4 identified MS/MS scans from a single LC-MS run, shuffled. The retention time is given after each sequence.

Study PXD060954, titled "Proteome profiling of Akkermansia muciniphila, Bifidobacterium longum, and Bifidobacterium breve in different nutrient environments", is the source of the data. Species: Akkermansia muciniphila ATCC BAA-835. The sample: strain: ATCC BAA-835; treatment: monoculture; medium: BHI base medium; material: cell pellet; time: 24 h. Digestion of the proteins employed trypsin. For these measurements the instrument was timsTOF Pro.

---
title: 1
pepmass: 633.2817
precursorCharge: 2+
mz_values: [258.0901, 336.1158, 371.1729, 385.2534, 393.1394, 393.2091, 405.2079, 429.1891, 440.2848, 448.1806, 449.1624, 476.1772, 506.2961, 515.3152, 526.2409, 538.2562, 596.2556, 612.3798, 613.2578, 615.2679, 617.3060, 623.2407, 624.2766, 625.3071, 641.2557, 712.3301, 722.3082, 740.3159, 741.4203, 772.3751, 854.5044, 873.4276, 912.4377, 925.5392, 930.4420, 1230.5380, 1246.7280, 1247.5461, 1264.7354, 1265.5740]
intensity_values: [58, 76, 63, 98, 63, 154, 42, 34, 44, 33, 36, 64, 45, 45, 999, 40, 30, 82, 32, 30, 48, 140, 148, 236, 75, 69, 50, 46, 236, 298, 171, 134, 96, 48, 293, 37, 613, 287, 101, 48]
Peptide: DGYGTFVPC[+57.0215]LH
How sure: 0.99
Alternative assignments: nothing close
Ion assignments: PC[+57.0215] internal 258.0901 | b3 336.1158 | PC[+57.0215]L internal 371.1729 | b4 393.1394 | GTFV internal 405.2079 | y3 429.1891 | b5-H2O 476.1772 | y4 526.2409 | y9-H2O++ 538.2562 | a6 613.2578 | b6-H2O 623.2407 | precursor-H2O++ 624.2766 | y5 625.3071 | b6 641.2557 | a7 712.3301 | b7-H2O 722.3082 | b7 740.3159 | y6 772.3751 | y7 873.4276 | y8-H2O 912.4377 | y8 930.4420
Elution time: 18.6 minutes

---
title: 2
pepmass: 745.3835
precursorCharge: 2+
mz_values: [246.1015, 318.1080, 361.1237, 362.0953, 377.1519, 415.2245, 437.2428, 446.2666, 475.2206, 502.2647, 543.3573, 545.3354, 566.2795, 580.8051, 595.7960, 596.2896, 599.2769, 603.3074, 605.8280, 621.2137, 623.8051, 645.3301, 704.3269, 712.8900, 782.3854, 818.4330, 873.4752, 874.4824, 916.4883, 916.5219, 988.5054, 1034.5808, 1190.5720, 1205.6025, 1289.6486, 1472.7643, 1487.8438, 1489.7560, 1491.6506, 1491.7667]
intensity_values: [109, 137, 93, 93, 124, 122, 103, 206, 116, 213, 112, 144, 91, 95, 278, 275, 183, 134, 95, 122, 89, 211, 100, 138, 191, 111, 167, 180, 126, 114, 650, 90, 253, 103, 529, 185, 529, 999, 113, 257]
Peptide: SLVW[+15.9949]DEAQVLTGR
How sure: 0.90
Alternative assignments: nothing close
Ion assignments: y8++ 437.2428 | y4 446.2666 | b4 502.2647 | y5 545.3354 | y10++ 595.7960 | b5-H2O 599.2769 | y11++ 645.3301 | y8 873.4752 | y8 iso1 874.4824 | y9 988.5054 | y10 1190.5720 | y11 1289.6486 | precursor 1489.7560
Elution time: 20.7 minutes

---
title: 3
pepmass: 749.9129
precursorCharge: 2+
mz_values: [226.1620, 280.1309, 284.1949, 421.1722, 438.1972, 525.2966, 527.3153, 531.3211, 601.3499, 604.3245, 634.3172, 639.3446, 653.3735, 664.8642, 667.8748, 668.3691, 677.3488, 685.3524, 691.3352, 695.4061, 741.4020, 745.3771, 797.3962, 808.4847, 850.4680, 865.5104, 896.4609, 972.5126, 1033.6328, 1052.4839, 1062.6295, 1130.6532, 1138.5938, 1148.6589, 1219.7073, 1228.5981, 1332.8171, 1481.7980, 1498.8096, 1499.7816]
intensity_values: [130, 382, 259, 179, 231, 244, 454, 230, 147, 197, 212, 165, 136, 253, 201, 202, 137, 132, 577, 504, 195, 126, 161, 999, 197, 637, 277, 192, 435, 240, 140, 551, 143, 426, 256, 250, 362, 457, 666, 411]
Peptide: GLIKDPALGPVSANF
How sure: 0.99
Alternative assignments: nothing close
Ion assignments: y2 280.1309 | b3 284.1949 | y4-NH3 421.1722 | y4 438.1972 | b5 527.3153 | b11++ 531.3211 | b13-H2O++ 601.3499 | y6 634.3172 | y13++ 664.8642 | y7 691.3352 | b7 695.4061 | precursor-NH3++ 741.4020 | b8 808.4847 | b9 865.5104 | y10 972.5126 | b12-H2O 1130.6532 | b12 1148.6589 | b13 1219.7073
Elution time: 20.9 minutes

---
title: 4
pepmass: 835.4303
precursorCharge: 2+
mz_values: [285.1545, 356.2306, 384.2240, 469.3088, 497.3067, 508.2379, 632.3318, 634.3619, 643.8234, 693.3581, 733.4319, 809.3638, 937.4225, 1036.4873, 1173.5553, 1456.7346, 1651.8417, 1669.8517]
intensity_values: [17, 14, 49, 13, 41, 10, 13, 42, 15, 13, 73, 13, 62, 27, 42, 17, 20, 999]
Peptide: GGVAVIHVGAATETEMK
How sure: 0.99
Alternative assignments: nothing close
Ion assignments: b4 285.1545 | b5 384.2240 | a6 469.3088 | b6 497.3067 | y4 508.2379 | b14++ 632.3318 | b7 634.3619 | y12++ 643.8234 | y13++ 693.3581 | b8 733.4319 | y7 809.3638 | y9 937.4225 | y10 1036.4873 | y11 1173.5553 | y14 1456.7346 | precursor 1669.8517
Elution time: 16.1 minutes